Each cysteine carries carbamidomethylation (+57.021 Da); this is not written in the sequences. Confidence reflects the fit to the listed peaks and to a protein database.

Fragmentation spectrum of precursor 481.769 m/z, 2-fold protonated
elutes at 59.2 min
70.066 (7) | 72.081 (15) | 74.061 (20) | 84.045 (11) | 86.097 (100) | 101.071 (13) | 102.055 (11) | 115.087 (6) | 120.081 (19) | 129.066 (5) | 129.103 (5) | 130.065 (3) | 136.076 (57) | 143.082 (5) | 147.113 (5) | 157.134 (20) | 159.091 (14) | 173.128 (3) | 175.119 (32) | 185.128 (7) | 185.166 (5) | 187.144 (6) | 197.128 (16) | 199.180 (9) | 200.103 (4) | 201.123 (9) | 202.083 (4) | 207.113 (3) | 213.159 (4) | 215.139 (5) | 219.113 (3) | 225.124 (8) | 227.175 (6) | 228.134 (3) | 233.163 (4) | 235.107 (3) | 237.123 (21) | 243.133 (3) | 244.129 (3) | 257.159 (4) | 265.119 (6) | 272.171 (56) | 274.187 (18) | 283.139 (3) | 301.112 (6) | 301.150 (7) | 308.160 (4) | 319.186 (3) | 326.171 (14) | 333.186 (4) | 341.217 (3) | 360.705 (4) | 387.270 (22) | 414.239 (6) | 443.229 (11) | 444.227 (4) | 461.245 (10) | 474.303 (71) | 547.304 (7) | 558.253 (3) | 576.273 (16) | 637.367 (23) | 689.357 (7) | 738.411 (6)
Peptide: [Gln->pyro-Glu]-QLTYSLVR
Estimated confidence: confident, 99%
Mods: cyclisation to pyroglutamate on the N-terminus
Formula: C44H71N11O13
Calculated mass: 961.5233 Da
Backbone bonds with an ion: 6 of 7
Observed mass: 961.523 Da
Residues the ladder does not order: Q1-L2
Identified fragments:
| m/z | ion |
|---|---|
| 86.10 | imm L/I |
| 474.30 | y4 |
| 136.08 | imm Y |
| 175.12 | y1 |
| 637.37 | y5 |
| 387.27 | y3 |
| 237.12 | int TY-CO |
| 74.06 | imm T |
| 274.19 | y2 |
| 197.13 | a2 |
| 576.27 | b5 |
| 72.08 | imm V |
| 326.17 | b3 |
| 101.07 | imm Q |
| 84.05 | a1 |
| 201.12 | int SL |
| 225.12 | b2 |
| 689.36 | b6 |
| 265.12 | int TY |
| 738.41 | y6 |
| 187.14 | int LT-CO |
| 215.14 | int LT |
| 185.17 | int LV-CO |
| 213.16 | int LV |
| 308.16 | b3-H2O |
| 257.16 | y2-NH3 |
| 360.71 | y6-H2O 2+ |
| 173.13 | int SL-CO |
| 319.19 | y5 2+ |
| 207.11 | b2-H2O |
| 558.25 | b5-H2O |

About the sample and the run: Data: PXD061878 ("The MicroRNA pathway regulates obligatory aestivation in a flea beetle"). Material from Psylliodes chrysocephalus was analysed. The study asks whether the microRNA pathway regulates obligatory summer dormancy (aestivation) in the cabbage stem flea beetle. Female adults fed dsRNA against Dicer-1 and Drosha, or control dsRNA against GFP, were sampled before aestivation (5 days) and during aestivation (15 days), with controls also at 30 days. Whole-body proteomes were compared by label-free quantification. Conditions of this sample: material: whole body, adult females (pool of 4). The peptides result from digestion with trypsin. Instrument: Q Exactive; fragmentation: HCD.